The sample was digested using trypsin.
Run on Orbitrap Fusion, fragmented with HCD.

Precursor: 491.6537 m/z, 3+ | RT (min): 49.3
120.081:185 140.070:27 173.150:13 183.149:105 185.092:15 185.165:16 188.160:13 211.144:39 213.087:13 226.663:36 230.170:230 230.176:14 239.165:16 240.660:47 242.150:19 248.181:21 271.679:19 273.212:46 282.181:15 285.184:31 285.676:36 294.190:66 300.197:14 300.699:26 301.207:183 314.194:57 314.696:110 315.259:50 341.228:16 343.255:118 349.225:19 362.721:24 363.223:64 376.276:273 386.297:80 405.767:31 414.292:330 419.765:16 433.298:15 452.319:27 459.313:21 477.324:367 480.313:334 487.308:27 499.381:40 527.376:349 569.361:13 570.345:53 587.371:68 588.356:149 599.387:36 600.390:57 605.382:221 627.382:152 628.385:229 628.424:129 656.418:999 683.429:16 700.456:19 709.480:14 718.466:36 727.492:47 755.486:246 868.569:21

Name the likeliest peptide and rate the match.
[+229.1629]-AILEVLQTK[+229.1629] (99%)

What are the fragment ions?
b4 (656.418), y2 (477.324), b3 (527.376), b2 (414.292), y1 (376.276), b5 (755.486), whole tag (230.170), y3 (605.382), b1 (301.207), y3-NH3 (588.356), a4 (628.424), a2 (386.297), y3-H2O (587.371), y3-H2O(2+) (294.190), a5 (727.492), a1 (273.212), a3 (499.381), y4 (718.466), b6 (868.569), y2-H2O (459.313), y4-H2O (700.456), internal LQ (242.150), y2(2+) (239.165)

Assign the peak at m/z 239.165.
The identity of the m/z 239.165 peak is y2(2+): the last 2 residues (TK), charge 2+.

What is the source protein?
Triokinase/FMN cyclase (Tkfc, Q4KLZ6), residues 568 to 576.